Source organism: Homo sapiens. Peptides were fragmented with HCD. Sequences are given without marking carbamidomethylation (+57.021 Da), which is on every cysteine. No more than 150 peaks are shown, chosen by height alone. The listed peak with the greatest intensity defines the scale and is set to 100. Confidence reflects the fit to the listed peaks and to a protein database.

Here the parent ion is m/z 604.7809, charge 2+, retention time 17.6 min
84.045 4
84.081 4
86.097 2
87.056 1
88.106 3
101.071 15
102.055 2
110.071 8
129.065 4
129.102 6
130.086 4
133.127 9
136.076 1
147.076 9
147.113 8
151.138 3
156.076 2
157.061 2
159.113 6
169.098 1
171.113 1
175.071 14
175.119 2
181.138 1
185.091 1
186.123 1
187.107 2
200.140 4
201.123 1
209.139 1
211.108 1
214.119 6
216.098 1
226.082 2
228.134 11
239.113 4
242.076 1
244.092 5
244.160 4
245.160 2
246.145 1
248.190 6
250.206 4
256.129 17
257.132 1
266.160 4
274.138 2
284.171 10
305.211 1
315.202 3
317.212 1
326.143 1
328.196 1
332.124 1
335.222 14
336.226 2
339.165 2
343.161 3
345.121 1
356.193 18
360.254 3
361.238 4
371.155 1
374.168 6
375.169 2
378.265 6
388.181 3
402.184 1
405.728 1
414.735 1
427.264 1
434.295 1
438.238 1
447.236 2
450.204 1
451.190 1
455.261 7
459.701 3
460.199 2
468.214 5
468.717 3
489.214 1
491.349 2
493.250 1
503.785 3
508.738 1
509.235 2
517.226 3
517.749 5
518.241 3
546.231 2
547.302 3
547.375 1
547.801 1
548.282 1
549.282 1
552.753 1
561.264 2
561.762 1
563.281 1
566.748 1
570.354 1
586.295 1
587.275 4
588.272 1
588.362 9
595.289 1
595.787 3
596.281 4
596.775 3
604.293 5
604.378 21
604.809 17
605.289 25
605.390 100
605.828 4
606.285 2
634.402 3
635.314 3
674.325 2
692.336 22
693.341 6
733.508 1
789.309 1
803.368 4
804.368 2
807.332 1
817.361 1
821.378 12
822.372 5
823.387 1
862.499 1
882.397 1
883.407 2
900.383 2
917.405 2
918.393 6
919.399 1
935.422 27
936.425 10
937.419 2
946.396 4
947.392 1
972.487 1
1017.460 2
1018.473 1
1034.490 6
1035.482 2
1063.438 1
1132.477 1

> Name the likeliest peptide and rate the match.
SSVNEGSTYHK
Match probability: 0.99

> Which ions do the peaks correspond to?
147.11 y1+; 284.17 y2+; 447.24 y3+; 548.28 y4+; 635.31 y5+; 692.34 y6+; 821.38 y7+; 935.42 y8+; 468.21 y8++; 1034.49 y9+; 517.75 y9++; 561.26 y10++; 175.07 b2+; 274.14 b3+; 388.18 b4+; 517.23 b5+; 129.10 y1-H2O+; 130.09 y1-NH3+; 266.16 y2-H2O+; 674.33 y6-H2O+; 803.37 y7-H2O+; 402.18 y7-H2O++; 917.41 y8-H2O+; 918.39 y8-NH3+; 459.70 y8-NH3++; 1017.46 y9-NH3+; 508.74 y9-H2O++; 509.24 y9-NH3++; 552.75 y10-NH3++; 157.06 b2-H2O+; 256.13 b3-H2O+; 371.16 b4-NH3+; 147.08 a2+; 246.15 a3+; 159.11 internal SV-CO; 169.10 internal SV-H2O; 186.12 internal VN-CO; 187.11 internal SV; 214.12 internal VN; 216.10 internal NE-CO; 226.08 internal NE-H2O; 244.09 internal NE; 343.16 internal VNE; 84.05 E-H2O immonium; 84.08 K-NH3 immonium; 87.06 N immonium; 102.06 E immonium; 110.07 H immonium; 136.08 Y immonium; 257.13 b3-H2O+ iso1; 460.20 y8-NH3++ iso1; 468.72 y8++ iso1; 549.28 y4+ iso1; 561.76 y10++ iso1; 693.34 y6+ iso1; 804.37 y7-H2O+ iso1; 919.40 y8-NH3+ iso1; 936.43 y8+ iso1

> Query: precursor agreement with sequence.
Referenced to the computed m/z of 604.7807, the error is +0.3 ppm.

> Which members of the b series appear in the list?
b2, b3, b4 and b5.

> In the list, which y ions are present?
y1, y2, y3, y4, y5, y6, y7, y8, y9 and y10.

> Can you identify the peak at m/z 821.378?
The ion y7+ accounts for m/z 821.378: the last 7 residues (EGSTYHK), charge 1+.